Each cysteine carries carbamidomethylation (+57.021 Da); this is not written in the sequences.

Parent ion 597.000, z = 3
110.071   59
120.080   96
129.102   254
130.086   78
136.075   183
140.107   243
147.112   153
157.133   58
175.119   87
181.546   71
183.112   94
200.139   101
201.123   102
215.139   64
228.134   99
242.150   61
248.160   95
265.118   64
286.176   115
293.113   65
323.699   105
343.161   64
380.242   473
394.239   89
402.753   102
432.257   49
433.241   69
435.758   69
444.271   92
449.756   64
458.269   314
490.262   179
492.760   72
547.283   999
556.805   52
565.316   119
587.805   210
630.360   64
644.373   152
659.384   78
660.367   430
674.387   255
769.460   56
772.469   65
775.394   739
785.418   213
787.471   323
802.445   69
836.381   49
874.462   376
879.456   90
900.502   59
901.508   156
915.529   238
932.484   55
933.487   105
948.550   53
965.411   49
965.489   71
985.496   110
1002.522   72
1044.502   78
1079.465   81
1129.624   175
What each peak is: 147.11 = y1; 248.16 = y2; 433.24 = y4; 490.26 = y5; 547.28 = y6; 660.37 = y7; 775.39 = y8; 874.46 = y9; 1002.52 = y10; 286.18 = b2; 674.39 = b5; 787.47 = b6; 394.24 = b6²⁺; 915.53 = b7; 458.27 = b7²⁺; 1129.62 = b9; 565.32 = b9²⁺; 129.10 = y1-H2O; 130.09 = y1-NH3; 985.50 = y10-NH3; 492.76 = y10-H2O²⁺; 769.46 = b6-H2O; 449.76 = b7-NH3²⁺; 556.81 = b9-NH3²⁺; 157.13 = a1; 200.14 = QV-CO internal; 228.13 = QV internal; 242.15 = IQ internal; 343.16 = QVD internal; 136.08 = imm(Y)
Top candidate: K[Propionyl]TKPYIQVDIGGGQTK (0.85) / KTK[Propionyl]PYIQVDIGGGQTK (0.05)
Same sequence; the site is what is uncertain.
Formula: C80H133N21O25 | Explained intensity: 63% | Observed mass: 1787.978 Da | Order not fixed by the main ion series: K1-T2, K3-Y5, G13-Q14

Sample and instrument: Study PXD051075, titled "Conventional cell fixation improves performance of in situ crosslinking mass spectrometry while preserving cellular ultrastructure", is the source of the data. Species listed for the study: Escherichia coli and Homo sapiens. Sample details: strain: A549; material: cells; treatment: 4% formaldehyde fixation; dose: 1 mM labeling reagent; time: 30 min labeling; medium: Ham's F-12K with 10% FBS. For digestion, trypsin was used. The spectra come from Orbitrap Eclipse, and fragmentation was by HCD.